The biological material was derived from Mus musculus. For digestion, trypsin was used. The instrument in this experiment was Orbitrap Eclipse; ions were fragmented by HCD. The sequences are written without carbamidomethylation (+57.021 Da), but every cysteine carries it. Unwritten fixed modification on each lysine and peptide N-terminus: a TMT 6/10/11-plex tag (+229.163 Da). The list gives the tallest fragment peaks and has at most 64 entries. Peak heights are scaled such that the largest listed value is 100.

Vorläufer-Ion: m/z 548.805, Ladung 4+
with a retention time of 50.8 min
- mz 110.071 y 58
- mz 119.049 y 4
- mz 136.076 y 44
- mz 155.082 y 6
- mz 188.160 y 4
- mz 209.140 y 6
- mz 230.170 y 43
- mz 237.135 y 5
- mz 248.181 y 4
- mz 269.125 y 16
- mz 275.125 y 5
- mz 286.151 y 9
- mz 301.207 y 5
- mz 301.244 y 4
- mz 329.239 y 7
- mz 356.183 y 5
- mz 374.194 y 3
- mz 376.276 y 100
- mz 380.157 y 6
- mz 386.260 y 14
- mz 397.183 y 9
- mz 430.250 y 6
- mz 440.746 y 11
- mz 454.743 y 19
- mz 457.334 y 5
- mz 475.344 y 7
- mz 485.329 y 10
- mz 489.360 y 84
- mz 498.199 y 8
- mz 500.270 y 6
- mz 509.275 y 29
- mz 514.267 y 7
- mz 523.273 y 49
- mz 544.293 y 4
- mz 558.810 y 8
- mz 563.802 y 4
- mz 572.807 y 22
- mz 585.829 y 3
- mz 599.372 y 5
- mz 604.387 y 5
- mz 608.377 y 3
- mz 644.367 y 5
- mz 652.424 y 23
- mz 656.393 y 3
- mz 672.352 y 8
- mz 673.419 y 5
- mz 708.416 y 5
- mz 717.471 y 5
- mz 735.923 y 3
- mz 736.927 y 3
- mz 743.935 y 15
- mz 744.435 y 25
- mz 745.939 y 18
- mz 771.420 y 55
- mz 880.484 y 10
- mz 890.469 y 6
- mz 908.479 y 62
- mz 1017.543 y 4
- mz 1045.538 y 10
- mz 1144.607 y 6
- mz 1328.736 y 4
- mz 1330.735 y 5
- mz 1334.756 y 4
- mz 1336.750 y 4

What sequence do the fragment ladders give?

Taking the precursor at m/z 548.805 with its charge of 4+, we get a neutral mass of 2191.191 Da.

Beginning at water plus a proton (19.018), read the y ions from the C-terminus:
y1 376.276: +357.258 = K(+229.16)
y2 489.360: +113.084 = L/I
y3 652.424: +163.064 = Y
Gap from the last y ion to MH+: 1539.77 = unidentified residues

For the b series, read from the N-terminus and start from a proton (1.007):
b1 329.239: +328.232 = V with the terminal +229.16
b2 386.260: +57.021 = G
b3 485.329: +99.069 = V
b4 599.372: +114.043 = N
b5 656.393: +57.021 = G
b6 771.420: +115.027 = D
b7 908.479: +137.059 = H
b8 1045.538: +137.059 = H
b9 1144.607: +99.069 = V

Between the cleavages of b 1144.607 and y 652.424, by the precursor mass: 396.17 = unidentified residues

Reading, N- to C-terminus: VGVNGDHHV<396.17>YLK (unresolved stretches are given as masses). Any L could be I.

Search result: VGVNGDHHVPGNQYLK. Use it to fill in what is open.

Gap 396.17 -> PGNQ (396.176)
Peptide mass: 2191.190 Da (calculated).

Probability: 99%
Marked peaks: 110.071 -> imm. H | 136.076 -> imm. Y | 155.082 -> internal PG | 209.140 -> internal HV-CO | 230.170 -> tag ion | 237.135 -> internal HV | 269.125 -> internal PGN | 275.125 -> internal HH | 301.244 -> a1 | 329.239 -> b1 | 374.194 -> internal HHV | 376.276 -> y1 | 386.260 -> b2 | 397.183 -> internal PGNQ | 454.743 -> b7^2 | 457.334 -> a3 | 485.329 -> b3 | 489.360 -> y2 | 514.267 -> b13^3 | 523.273 -> b8^2 | 563.802 -> b9-H2O^2 | 572.807 -> b9^2 | 599.372 -> b4 | 652.424 -> y3 | 656.393 -> b5 | 771.420 -> b6 | 880.484 -> a7 | 890.469 -> b7-H2O | 908.479 -> b7 | 1017.543 -> a8 | 1045.538 -> b8 | 1144.607 -> b9